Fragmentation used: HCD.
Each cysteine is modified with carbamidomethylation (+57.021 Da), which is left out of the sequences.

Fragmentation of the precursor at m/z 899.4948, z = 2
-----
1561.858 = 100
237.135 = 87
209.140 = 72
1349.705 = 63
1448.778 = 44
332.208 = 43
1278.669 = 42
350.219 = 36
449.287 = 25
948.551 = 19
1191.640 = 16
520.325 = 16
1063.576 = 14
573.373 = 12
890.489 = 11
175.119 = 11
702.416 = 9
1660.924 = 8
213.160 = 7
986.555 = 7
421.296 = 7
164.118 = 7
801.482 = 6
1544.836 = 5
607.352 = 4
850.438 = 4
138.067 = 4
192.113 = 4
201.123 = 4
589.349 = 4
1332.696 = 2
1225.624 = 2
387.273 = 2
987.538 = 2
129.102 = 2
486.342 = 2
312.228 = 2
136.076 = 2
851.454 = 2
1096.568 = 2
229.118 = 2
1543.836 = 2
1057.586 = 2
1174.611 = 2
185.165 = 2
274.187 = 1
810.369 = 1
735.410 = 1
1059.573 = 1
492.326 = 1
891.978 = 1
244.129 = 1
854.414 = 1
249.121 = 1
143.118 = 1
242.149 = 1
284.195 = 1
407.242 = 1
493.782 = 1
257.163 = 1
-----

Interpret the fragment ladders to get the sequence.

Precursor (2+) at m/z 899.4948: neutral mass 1796.975 Da.

y ions in order from the C-terminus, measured from water plus a proton (19.018):
y1 175.119: +156.101 = R
y2 274.187: +99.068 = V
y3 387.273: +113.086 = L/I
y4 486.342: +99.069 = V
y5 573.373: +87.031 = S
y6 702.416: +129.043 = E
y7 801.482: +99.066 = V
y8 948.551: +147.069 = F
y9 1063.576: +115.025 = D
y10 1191.640: +128.064 = Q
y11 1278.669: +87.029 = S
y12 1349.705: +71.036 = A
y13 1448.778: +99.073 = V
y14 1561.858: +113.080 = L/I
y15 1660.924: +99.066 = V
What is left from the last y ion to MH+: 137.06 = H

Start at 1.007 (a proton) and follow the b series from the N-terminus:
b2 237.135: +236.128 = possibly H + V (order not shown)
b3 350.219: +113.084 = L/I
b4 449.287: +99.068 = V
b5 520.325: +71.038 = A
b6 607.352: +87.027 = S
b7 735.410: +128.058 = Q
b8 850.438: +115.028 = D
b10 1096.568: +246.130 = possibly F + V (order not shown)
b11 1225.624: +129.056 = E

So the match is HVLVASQDFVESVLVR, and its mass works out to 1796.978 Da. Note that the steps do not separate L from I.

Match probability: 0.99
Peak annotations: y1 = 175.119; internal VL-CO = 185.165; internal VE-CO = 201.123; a2 = 209.140; internal VL = 213.160; internal VE = 229.118; b2 = 237.135; y2-NH3 = 257.163; y2 = 274.187; internal LVA = 284.195; internal VLV = 312.228; b3-H2O = 332.208; b3 = 350.219; y3 = 387.273; b4 = 449.287; y4 = 486.342; a5 = 492.326; b5 = 520.325; y5 = 573.373; b6-H2O = 589.349; b6 = 607.352; y6 = 702.416; b7 = 735.410; y7 = 801.482; b8 = 850.438; parent-H2O²⁺ = 890.489; y8 = 948.551; y9 = 1063.576; b10 = 1096.568; y10-NH3 = 1174.611; y10 = 1191.640; b11 = 1225.624; y11 = 1278.669; y12 = 1349.705; y13 = 1448.778; y14-H2O = 1543.836; y14-NH3 = 1544.836; y14 = 1561.858; y15 = 1660.924